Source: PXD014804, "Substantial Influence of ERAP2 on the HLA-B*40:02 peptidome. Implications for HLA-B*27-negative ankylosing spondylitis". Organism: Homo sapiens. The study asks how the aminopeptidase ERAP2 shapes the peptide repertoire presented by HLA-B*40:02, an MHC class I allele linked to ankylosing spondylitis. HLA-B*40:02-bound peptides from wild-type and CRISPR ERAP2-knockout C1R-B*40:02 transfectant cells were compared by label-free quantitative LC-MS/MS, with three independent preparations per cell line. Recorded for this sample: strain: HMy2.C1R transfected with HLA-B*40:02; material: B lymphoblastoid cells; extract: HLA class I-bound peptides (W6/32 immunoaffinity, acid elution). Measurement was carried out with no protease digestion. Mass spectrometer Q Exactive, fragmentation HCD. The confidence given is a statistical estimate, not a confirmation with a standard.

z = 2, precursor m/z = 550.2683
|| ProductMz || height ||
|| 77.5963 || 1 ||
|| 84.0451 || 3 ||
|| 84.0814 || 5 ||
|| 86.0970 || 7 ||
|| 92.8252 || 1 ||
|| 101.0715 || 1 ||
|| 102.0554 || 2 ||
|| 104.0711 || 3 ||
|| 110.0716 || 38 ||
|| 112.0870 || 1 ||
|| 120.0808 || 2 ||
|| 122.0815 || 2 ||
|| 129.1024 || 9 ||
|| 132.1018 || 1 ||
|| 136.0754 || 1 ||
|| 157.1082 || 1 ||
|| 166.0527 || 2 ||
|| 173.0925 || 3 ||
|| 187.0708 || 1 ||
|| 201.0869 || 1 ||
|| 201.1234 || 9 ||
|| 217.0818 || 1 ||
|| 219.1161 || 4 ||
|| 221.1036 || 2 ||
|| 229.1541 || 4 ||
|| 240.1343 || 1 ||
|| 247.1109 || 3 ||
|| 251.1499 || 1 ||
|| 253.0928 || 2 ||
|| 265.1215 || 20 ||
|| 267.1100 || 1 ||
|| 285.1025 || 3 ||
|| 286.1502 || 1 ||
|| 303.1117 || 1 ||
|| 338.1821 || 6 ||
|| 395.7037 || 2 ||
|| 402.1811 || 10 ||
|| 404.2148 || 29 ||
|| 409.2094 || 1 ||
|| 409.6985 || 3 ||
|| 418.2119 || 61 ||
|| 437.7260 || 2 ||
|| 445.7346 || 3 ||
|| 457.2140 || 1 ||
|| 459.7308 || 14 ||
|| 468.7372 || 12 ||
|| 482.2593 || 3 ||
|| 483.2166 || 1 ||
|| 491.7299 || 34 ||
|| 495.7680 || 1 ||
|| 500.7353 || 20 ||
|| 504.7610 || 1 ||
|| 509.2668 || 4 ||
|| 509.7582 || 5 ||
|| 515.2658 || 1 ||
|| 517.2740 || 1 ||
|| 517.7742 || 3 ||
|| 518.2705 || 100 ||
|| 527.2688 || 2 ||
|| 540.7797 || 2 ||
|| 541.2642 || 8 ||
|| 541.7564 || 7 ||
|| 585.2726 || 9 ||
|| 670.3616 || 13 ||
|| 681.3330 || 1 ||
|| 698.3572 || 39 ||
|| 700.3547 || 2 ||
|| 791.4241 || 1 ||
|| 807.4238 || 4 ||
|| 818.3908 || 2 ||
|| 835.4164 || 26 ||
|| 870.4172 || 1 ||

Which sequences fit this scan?
RENGQLHM(+15.99)V (near certain, 99%)

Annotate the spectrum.
* 265.12 = y2
* 402.18 = y3
* 515.27 = y4
* 286.15 = b2
* 457.21 = b4
* 585.27 = b5
* 698.36 = b6
* 835.42 = b7
* 418.21 = b7(2+)
* 491.73 = b8(2+)
* 201.12 = y2-CH4SO
* 247.11 = y2-H2O
* 338.18 = y3-CH4SO
* 681.33 = b6-NH3
* 818.39 = b7-NH3
* 409.21 = b7-H2O(2+)
* 409.70 = b7-NH3(2+)
* 483.22 = b8-NH3(2+)
* 670.36 = a6
* 807.42 = a7
* 518.27 = p-CH4SO(2+)
* 541.26 = p-H2O(2+)
* 541.76 = p-NH3(2+)
* 251.15 = int. LH
* 285.10 = int. HM(+15.99)
* 84.05 = immonium E-H2O
* 86.10 = immonium L/I
* 101.07 = immonium Q
* 102.06 = immonium E
* 110.07 = immonium H
* 112.09 = immonium R-NH3